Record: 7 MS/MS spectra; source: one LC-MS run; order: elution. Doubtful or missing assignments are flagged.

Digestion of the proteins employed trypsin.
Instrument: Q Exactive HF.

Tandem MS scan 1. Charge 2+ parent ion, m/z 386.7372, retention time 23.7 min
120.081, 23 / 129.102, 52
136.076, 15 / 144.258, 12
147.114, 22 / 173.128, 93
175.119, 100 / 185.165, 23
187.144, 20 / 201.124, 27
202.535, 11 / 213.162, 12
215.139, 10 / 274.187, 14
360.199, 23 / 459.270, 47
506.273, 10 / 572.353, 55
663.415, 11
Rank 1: none found

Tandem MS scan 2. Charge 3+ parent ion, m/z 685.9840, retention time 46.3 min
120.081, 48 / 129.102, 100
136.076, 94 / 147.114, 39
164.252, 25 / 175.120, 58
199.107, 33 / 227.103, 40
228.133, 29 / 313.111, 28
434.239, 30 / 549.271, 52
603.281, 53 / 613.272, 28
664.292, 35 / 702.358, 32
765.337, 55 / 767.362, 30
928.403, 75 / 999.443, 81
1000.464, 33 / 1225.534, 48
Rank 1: none found

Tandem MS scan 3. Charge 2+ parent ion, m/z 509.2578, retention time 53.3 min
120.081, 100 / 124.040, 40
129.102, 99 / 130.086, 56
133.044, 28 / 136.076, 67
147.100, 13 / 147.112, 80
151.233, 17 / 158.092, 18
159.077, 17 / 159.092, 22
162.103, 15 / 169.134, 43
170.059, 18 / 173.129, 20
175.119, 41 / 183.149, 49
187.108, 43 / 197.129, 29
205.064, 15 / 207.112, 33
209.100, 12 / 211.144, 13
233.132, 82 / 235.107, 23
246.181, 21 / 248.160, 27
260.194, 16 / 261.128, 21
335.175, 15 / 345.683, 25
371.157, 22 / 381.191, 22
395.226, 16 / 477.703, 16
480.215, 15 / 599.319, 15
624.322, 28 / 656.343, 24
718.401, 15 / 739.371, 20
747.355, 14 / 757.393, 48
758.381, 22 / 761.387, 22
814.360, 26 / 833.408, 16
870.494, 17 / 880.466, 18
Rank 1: M[Oxidation]LTGGFFTK
Confidence: 90%
Competing matches: none
Elemental formula: C47H72N10O13S
Monoisotopic mass: 1016.5001 Da
Intensity explained: 41%
Backbone bonds with an ion: 6 of 8
Residues the ladder does not order: M1-L2, G5-F6
Assigned peaks: immonium F (120.081) | y1-H2O (129.102) | y1-NH3 (130.086) | y1 (147.112) | b2-CH4SO (197.129) | a2 (233.132) | y2 (248.160) | b2 (261.128) | y3 (395.226) | y5 (599.319) | y6 (656.343) | y7-H2O (739.371) | y7 (757.393)

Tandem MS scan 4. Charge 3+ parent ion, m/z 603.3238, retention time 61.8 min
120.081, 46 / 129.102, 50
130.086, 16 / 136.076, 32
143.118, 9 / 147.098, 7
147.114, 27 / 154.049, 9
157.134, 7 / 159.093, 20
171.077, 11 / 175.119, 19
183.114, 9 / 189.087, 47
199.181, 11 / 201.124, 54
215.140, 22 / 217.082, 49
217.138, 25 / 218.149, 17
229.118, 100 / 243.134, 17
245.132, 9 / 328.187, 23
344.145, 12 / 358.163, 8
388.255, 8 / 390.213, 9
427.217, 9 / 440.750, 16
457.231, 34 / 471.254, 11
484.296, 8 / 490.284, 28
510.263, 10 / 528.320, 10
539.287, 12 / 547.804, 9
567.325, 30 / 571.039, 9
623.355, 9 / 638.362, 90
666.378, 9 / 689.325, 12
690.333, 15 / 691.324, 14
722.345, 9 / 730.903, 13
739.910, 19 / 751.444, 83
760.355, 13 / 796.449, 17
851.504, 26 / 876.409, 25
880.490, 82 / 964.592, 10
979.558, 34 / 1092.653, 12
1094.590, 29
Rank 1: SELEEQQLHLNVGLAK
Confidence: 99%
Competing matches: none
Elemental formula: C78H130N22O27
Monoisotopic mass: 1806.9476 Da
Intensity explained: 27%
Backbone bonds with an ion: 8 of 15
Residues the ladder does not order: S1-E2, E4-Q6, H9-V12, G13-L14
Assigned peaks: y1-H2O (129.102) | y1-NH3 (130.086) | y1 (147.114) | a2 (189.087) | y2-NH3 (201.124) | b2 (217.082) | y2 (218.149) | y4 (388.255) | y12-H2O^2 (666.378) | y13-H2O^2 (730.903) | y13^2 (739.910) | y14^2 (796.449) | y8 (851.504) | y9 (964.592) | y10 (1092.653)

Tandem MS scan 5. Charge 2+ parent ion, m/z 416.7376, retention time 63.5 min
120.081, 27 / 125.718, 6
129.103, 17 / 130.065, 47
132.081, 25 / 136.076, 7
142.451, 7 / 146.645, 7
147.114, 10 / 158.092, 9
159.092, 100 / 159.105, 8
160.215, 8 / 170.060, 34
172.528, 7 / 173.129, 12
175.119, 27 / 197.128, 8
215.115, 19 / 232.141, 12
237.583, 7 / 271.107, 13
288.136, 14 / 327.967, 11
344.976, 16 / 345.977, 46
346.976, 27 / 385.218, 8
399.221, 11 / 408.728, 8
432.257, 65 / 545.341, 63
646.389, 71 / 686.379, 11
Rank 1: WTLLSGR
Confidence: 90%
Competing matches: none
Elemental formula: C38H61N11O10
Monoisotopic mass: 831.4603 Da
Intensity explained: 50%
Backbone bonds with an ion: 5 of 6
Residues the ladder does not order: L4-S5
Assigned peaks: y1-NH3 (158.092) | immonium W (159.092) | y1 (175.119) | y2-NH3 (215.115) | y2 (232.141) | b2 (288.136) | y4 (432.257) | y5 (545.341) | y6 (646.389)

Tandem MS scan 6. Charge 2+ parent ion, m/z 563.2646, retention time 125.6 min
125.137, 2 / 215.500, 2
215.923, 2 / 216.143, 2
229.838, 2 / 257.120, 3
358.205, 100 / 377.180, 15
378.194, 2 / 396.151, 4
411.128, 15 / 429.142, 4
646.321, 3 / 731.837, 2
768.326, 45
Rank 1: no reliable match

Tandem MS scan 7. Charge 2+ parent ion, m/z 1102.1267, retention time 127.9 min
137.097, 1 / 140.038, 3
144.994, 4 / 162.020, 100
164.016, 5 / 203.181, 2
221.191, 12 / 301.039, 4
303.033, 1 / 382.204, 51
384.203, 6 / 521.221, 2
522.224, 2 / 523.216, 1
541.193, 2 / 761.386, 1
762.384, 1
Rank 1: unidentified